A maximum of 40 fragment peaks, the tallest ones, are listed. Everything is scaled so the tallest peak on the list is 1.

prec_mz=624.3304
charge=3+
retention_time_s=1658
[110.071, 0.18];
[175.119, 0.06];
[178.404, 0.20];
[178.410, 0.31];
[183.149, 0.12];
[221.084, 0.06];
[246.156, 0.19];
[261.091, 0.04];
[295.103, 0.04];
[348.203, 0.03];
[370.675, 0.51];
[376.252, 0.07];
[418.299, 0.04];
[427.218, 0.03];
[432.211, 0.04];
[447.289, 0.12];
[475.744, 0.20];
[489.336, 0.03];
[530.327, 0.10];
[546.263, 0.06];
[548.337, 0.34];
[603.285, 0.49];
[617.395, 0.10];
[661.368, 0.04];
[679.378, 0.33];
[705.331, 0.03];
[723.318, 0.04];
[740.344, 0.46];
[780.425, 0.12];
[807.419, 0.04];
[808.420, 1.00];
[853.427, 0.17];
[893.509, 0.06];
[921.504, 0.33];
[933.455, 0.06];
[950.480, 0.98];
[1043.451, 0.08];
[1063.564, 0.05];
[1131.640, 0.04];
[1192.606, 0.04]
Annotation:
y1 +R	175.119
y2 +A	246.156
y5 +NGE	546.263
y6 +G	603.285
y7 +H	740.344
y7 2+	370.675
y8 +I	853.427
y8 2+	427.218
y9 +P	950.480
y9 2+	475.744
y10 +I	1063.564
y11 +E	1192.606
b1 +[TMTpro]-A	376.252
b2 +A	447.289
b3 +T	548.337
b4 +M	679.378
b5 +E	808.420
b6 +I	921.504
b8 +PI	1131.640
y7-NH3	723.318
y9-NH3	933.455
b3-H2O	530.327
b4-H2O	661.368
a5	780.425
a6	893.509
internal ME	261.091
internal PIH	348.203
imm. H	110.071
Peptide matches:
#1 [TMTpro]-AATMEIPIHGNGEAR, almost certain
Mods: a TMTpro tag on the N-terminus; Elemental formula: C73[13C]7H132N22[15N]2O25S; Mass error: +0.1 ppm; Taxon: Homo sapiens; Precursor neutral mass: 1869.969 Da

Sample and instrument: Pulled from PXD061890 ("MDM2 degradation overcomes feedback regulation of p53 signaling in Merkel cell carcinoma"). The sample derives from Homo sapiens. The peptides come from proteins digested with trypsin. Peptides were fragmented with HCD and the spectra were recorded on Orbitrap Fusion Lumos.